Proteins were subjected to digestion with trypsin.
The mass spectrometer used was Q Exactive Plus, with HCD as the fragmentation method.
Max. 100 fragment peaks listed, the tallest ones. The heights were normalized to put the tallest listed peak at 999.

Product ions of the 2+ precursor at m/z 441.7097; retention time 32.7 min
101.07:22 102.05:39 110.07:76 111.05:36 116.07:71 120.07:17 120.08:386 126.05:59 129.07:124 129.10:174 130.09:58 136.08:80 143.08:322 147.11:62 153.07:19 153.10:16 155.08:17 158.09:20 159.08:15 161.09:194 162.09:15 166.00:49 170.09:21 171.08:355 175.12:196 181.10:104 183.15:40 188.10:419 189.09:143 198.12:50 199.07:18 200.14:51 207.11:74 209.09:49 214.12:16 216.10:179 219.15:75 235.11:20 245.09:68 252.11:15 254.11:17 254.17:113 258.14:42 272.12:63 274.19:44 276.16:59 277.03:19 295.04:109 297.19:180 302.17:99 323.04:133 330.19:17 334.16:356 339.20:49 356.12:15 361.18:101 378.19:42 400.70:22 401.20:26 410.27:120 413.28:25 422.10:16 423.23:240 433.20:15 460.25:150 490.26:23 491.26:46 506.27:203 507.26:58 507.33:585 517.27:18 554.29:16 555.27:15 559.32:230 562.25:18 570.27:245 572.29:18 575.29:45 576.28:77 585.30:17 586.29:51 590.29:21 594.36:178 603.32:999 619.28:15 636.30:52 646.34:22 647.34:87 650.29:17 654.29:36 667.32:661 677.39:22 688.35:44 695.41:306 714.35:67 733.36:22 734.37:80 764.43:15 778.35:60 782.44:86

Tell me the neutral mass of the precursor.
881.405 Da, from (m/z − 1.00728) × 2.

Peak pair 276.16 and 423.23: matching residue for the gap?
Measured gap 147.07 versus residue mass 147.07: a match to phenylalanine (F).

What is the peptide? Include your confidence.
1. NTPM(ox)FTR: near certain, 99%

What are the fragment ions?
imm(F) 120.08
y1-NH3 158.09
y1 175.12
a2 188.10
b2-NH3 199.07
b2 216.10
y2 276.16
y5-CH4SO++ 302.17
y5++ 334.16
y3 423.23
p-NH3++ 433.20
y4-CH4SO 506.27
y4 570.27
y5-CH4SO 603.32
y5-NH3 650.29
y5 667.32